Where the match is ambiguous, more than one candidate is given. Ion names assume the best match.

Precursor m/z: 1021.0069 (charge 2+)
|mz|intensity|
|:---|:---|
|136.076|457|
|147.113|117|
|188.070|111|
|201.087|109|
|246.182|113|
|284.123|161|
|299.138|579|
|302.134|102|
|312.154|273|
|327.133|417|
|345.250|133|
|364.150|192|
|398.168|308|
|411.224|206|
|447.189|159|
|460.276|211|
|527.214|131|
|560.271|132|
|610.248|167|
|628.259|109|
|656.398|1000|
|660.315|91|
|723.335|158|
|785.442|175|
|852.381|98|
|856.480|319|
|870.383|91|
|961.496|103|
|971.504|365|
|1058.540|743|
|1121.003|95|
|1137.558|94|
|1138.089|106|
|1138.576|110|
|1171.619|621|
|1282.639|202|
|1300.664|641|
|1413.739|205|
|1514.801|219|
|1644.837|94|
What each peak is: 136.08: immonium Y, 147.11: y1, 201.09: internal AE, 246.18: y2, 284.12: internal AET-H2O, 299.14: a2, 302.13: internal AET, 312.15: internal PVD, 327.13: b2, 345.25: y3, 364.15: internal YAE, 398.17: b3, 411.22: internal PVDV, 460.28: y4, 527.21: b4, 610.25: b5-H2O, 628.26: b5, 656.40: y6, 723.34: b6-H2O, 785.44: y7, 852.38: b7-H2O, 856.48: y8, 870.38: b7, 971.50: y9, 1058.54: y10, 1171.62: y11, 1282.64: y12-H2O, 1300.66: y12, 1413.74: y13, 1514.80: y14
Proposed peptide: YYAETIELSDAEPVDVVK, probability 99%
Molecular formula: C92H141N19O33; Precursor mass error: +2.6 ppm; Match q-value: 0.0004; Observed mass: 2039.999 Da

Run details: The peptides come from proteins digested with trypsin. Fragmentation was carried out by HCD, with Q Exactive as the instrument.